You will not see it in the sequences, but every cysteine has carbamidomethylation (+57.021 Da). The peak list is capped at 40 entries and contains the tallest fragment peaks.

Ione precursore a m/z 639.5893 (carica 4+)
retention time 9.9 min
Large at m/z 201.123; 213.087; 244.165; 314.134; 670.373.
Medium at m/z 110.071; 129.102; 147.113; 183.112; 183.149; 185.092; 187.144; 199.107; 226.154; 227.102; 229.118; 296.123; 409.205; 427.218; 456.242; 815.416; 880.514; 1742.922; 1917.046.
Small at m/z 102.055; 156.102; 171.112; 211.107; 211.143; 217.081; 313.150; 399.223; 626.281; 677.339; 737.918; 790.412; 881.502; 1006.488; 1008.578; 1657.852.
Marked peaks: 147.113: y1 +K; 244.165: y2 +P; 670.373: y6; 880.514: y8 +PL; 737.918: y13 2+; 1917.046: y17; 229.118: b2 +EV; 129.102: y1-H2O; 226.154: y2-H2O; 211.107: b2-H2O; 102.055: a1; 201.123: a2; 171.112: int(TP-CO); 183.149: int(PL-CO); 185.092: int(PD-CO); 199.107: int(TP); 211.143: int(PL); 213.087: int(PD); 217.081: int(DT); 227.102: int(PE); 296.123: int(PDT-H2O); 313.150: int(PTN); 314.134: int(PDT); 427.218: int(LPES); 626.281: int(PDTPTN); 677.339: int(PTNVQH); 110.071: Imm-H
ID: EVPDTPTNVQHLTDKPLPESIPK
Estimated confidence: probable
Alternative assignments: none
Modifications: none
Theoretical neutral mass: 2554.3279 Da
Precursor error: +0.1 ppm
Share of listed intensity explained: 82%
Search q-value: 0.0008
Neutral mass: 2554.328 Da
Stretches of unproven order: E1-V2, P3-P6, T7-Q10, H11-K15, P16-L17, P18-I21

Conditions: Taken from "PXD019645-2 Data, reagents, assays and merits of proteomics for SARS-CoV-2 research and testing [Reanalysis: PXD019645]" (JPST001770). For digestion, trypsin was used. Tandem mass spectra were obtained on Orbitrap Fusion Lumos.